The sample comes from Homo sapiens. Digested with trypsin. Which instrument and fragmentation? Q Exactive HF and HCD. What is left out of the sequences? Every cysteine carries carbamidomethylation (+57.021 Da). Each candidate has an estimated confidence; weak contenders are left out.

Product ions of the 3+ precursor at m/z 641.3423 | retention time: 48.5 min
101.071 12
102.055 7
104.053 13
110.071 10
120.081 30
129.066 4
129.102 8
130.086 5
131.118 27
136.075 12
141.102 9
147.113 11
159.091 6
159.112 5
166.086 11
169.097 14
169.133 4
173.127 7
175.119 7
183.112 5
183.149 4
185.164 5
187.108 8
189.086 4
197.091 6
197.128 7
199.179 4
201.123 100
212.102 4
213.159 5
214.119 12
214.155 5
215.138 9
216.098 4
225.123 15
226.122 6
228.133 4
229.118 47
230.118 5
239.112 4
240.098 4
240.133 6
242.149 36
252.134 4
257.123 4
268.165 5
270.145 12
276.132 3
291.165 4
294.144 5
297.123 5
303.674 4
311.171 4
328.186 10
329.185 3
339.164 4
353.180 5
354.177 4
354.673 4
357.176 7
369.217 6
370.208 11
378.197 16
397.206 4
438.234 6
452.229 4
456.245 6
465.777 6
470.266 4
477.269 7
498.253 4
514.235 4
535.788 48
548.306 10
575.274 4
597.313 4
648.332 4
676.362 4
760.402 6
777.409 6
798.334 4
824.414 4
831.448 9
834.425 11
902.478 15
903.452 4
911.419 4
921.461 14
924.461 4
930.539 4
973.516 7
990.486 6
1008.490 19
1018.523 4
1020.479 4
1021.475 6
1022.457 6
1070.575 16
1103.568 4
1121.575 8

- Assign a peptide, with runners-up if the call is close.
  DIVSTVSVLSSGTQAVSGSK [high, 99%]

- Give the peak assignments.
  147.113 y1, 291.165 y3, 378.197 y4, 477.269 y5, 548.306 y6, 676.362 y7, 777.409 y8, 834.425 y9, 921.461 y10, 1008.490 y11, 1121.575 y12, 229.118 b2, 328.186 b3, 129.102 y1-18, 130.086 y1-17, 903.452 y10-18, 452.229 y10-18^2, 990.486 y11-18, 1103.568 y12-18, 397.206 b4-18, 498.253 b5-18, 1070.575 b11-18, 201.123 a2, 101.071 imm(Q)